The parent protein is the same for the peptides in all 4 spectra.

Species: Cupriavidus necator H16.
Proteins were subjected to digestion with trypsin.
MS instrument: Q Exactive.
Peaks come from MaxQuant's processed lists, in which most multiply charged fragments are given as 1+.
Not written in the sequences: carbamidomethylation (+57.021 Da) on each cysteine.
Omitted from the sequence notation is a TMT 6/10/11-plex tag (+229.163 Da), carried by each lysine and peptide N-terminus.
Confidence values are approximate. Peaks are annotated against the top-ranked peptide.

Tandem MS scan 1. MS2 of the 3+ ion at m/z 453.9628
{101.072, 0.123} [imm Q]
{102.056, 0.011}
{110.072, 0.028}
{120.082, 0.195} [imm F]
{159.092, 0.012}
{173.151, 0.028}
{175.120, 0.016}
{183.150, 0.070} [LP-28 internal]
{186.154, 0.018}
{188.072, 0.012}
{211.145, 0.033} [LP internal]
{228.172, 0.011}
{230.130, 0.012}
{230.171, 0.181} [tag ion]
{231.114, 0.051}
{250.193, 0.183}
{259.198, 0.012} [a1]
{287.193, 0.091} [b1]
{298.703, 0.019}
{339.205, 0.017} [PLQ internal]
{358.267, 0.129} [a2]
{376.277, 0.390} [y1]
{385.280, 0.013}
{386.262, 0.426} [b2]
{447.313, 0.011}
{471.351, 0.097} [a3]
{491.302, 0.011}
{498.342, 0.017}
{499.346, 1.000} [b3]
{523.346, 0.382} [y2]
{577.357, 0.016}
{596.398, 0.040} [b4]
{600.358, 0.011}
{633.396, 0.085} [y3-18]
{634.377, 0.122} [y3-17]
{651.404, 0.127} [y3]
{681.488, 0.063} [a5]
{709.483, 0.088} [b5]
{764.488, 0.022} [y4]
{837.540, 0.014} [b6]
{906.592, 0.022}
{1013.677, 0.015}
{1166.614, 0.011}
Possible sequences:
  GVLPLQFK, 0.99

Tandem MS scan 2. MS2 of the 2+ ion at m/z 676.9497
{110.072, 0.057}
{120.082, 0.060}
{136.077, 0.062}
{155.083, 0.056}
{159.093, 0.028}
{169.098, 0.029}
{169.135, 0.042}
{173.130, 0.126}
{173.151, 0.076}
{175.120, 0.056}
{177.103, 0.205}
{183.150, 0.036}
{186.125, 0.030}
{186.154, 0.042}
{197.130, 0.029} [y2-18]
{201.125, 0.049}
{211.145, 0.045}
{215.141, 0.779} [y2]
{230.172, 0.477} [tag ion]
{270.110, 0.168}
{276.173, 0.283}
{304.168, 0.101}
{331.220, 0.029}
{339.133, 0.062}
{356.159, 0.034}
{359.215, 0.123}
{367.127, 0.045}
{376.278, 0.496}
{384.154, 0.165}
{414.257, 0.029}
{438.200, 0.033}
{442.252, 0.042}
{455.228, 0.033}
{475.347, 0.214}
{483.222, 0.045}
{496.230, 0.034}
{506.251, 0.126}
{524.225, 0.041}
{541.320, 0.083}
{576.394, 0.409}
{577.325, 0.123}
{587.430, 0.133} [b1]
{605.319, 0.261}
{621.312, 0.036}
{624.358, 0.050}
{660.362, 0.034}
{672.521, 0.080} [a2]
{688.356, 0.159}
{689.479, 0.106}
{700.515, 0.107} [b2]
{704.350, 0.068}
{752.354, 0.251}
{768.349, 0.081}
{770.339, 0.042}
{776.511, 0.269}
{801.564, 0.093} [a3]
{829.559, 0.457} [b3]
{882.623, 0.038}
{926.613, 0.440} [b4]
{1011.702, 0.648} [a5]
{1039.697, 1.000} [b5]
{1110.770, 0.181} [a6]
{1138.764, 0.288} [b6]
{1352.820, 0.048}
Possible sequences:
  KIEPLVPV, 0.95

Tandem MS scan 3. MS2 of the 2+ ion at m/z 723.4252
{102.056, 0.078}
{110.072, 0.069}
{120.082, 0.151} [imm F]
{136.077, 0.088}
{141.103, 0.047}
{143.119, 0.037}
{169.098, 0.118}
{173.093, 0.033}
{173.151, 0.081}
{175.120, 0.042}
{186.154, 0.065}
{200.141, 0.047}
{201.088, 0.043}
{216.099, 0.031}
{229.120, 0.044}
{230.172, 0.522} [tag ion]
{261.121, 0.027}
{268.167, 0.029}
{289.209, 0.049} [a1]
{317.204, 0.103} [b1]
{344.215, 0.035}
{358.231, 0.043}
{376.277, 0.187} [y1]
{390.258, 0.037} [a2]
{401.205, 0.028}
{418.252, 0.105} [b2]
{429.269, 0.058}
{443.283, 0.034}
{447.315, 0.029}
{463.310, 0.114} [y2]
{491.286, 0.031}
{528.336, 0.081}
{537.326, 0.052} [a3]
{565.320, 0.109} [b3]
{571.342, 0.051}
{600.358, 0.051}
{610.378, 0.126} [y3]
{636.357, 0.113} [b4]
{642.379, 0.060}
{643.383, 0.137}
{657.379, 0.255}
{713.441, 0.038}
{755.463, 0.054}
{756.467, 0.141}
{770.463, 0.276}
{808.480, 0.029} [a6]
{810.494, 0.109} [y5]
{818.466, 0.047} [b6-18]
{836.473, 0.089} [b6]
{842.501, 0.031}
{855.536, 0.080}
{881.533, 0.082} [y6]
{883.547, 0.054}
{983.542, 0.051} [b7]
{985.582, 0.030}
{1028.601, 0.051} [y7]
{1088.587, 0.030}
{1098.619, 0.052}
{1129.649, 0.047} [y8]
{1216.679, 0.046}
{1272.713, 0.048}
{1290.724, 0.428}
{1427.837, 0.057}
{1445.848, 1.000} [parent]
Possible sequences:
  STFASLFSK, 0.99

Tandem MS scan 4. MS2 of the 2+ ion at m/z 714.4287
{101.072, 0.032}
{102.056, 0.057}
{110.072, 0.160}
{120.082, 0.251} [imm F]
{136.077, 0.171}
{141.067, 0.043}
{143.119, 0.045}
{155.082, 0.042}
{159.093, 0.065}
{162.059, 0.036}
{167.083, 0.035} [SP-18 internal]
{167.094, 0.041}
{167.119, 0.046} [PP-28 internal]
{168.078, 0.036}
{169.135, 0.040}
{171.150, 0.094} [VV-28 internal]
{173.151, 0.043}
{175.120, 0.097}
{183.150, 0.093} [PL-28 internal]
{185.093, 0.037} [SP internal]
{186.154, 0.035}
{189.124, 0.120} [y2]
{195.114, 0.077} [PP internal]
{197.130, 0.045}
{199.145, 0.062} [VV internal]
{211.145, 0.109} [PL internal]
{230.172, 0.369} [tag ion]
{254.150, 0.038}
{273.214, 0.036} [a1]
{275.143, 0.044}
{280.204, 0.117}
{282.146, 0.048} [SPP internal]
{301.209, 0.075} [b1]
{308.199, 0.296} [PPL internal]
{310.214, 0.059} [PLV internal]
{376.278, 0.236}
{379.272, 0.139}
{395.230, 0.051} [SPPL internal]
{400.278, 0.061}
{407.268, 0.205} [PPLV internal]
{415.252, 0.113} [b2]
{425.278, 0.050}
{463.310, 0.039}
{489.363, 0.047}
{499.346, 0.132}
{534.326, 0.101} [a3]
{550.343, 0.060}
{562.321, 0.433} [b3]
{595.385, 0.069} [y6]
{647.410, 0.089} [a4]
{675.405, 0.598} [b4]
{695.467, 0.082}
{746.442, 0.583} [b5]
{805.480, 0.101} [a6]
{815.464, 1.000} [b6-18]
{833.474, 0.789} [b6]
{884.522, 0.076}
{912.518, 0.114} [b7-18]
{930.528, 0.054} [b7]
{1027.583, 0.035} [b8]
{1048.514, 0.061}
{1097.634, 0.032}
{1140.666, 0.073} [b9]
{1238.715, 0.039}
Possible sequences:
  ANFLASPPLVVA, 0.99

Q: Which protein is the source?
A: Aconitate hydratase (acnA, Q0K8F1).

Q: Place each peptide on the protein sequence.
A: KIEPLVPV (117-124), STFASLFSK (389-397), ANFLASPPLVVA (547-558), GVLPLQFK (818-825).

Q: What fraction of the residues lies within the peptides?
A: Sequence coverage: 37/901 residues, 4%.